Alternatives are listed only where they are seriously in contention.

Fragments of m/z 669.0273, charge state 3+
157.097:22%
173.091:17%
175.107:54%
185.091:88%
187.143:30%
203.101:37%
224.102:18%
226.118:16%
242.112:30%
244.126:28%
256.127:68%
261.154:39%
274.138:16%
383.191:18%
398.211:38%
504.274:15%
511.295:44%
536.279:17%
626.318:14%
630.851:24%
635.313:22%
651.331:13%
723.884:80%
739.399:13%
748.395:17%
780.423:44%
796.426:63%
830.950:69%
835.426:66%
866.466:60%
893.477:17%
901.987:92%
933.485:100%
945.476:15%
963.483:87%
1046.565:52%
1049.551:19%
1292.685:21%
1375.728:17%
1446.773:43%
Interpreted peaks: 173.091 -> internal TA | 175.107 -> a2 | 185.091 -> b2-H2O | 203.101 -> b2 | 244.126 -> y2-NH3 | 256.127 -> b3-H2O | 261.154 -> y2 | 274.138 -> b3 | 398.211 -> y3 | 511.295 -> y4 | 626.318 -> y5 | 630.851 -> y11^2+ | 723.884 -> y13^2+ | 739.399 -> y6 | 780.423 -> y14^2+ | 796.426 -> y7 | 830.950 -> y15^2+ | 866.466 -> y16^2+ | 893.477 -> y17-NH3^2+ | 901.987 -> y17^2+ | 933.485 -> y8 | 1046.565 -> y9 | 1375.728 -> y12 | 1446.773 -> y13
Best match: TTAATIADTLLHGLDIHNK, probability 0.99
PTMs: none | Calculated monoisotopic mass: 2004.0640 Da | Mass error: -2.0 ppm | Bond coverage: 15 of 18 | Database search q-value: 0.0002

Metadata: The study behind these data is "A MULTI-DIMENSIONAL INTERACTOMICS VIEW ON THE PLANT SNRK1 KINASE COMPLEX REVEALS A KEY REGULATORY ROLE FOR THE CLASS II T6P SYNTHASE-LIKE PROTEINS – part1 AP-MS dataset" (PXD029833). In terms of species, the sample is from Arabidopsis thaliana. Digest: trypsin.